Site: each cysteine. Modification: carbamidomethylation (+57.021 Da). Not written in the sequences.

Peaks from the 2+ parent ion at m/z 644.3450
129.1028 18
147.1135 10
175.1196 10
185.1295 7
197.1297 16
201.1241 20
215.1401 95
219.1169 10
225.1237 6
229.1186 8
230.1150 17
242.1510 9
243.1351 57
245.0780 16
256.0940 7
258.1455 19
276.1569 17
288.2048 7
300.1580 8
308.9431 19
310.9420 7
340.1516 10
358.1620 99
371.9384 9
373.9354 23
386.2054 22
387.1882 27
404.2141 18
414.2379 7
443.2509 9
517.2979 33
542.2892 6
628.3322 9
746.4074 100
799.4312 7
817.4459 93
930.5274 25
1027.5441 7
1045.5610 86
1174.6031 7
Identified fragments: 129.1028 y1-H2O, 147.1135 y1, 185.1295 internal LA, 201.1241 internal DL-CO, 215.1401 a2, 225.1237 b2-H2O, 229.1186 internal DL, 230.1150 internal TQ, 242.1510 internal QL, 243.1351 b2, 245.0780 internal Q[+0.9840]D, 258.1455 y2-H2O, 276.1569 y2, 300.1580 internal DLA, 340.1516 b3-H2O, 358.1620 b3, 386.2054 y3-H2O, 387.1882 y3-NH3, 404.2141 y3, 414.2379 internal LATQ, 517.2979 y4, 542.2892 b5, 628.3322 y5-NH3, 746.4074 y6, 799.4312 y7-H2O, 817.4459 y7, 930.5274 y8, 1027.5441 y9-H2O, 1045.5610 y9, 1174.6031 y10
Proposed peptide: LQ[+0.9840]DLATQLQEK
ID confidence: 0.99
Formula: C55H94N14O21 | Calculated mass: 1286.6718 Da | Mass error: +2.8 ppm | Protein: E3 ubiquitin-protein ligase BRE1B (RNF40, O75150) | Protein positions: 240-250 | Measured neutral mass: 1286.675 Da

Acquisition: The sample was prepared from Homo sapiens. The enzyme used for digestion was trypsin. Fragmentation method: HCD.